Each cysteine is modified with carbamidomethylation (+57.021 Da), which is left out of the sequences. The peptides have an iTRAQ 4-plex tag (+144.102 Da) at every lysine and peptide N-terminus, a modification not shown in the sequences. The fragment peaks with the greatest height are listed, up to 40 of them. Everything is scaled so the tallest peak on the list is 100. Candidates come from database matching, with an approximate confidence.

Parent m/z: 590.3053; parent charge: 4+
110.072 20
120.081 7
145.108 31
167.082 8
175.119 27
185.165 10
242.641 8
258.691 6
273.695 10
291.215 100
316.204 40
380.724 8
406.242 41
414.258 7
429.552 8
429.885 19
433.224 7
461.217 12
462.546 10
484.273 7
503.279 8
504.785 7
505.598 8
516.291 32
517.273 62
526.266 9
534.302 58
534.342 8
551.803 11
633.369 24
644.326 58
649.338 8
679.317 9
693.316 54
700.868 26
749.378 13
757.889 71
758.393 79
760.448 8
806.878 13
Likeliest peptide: RNS[+79.9663]AKGCENLNLVQDK
Chance of being right: 99%
Competing matches: none
Formula: C86[13C]9H165N29[15N]3O33PS | Explained intensity: 71% | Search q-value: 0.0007 | Species: Mus musculus | Neutral mass: 2357.192 Da | Residues the ladder does not order: R1-N9, L10-N11
Peaks accounted for:
ion	m/z
y1	291.215
b11-H3PO4 2+ M+1	758.393
b11-H3PO4 2+	757.889
y3-NH3	517.273
y3	534.302
b9-H3PO4 2+	644.326
b9 2+	693.316
y2	406.242
y3-H2O	516.291
intact tag	145.108
b10-H3PO4 2+	700.868
y4	633.369
b11 2+	806.878
b9 3+	462.546
b3-H3PO4 2+	242.641
b3-H3PO4	484.273
b5-H3PO4 2+	414.258

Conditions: The sample material stems from Mus musculus. Conditions of this sample: material: primary astrocytes; extract: singly phosphorylated peptides; fraction: 2. Digest: trypsin. The measurements were made on Q Exactive.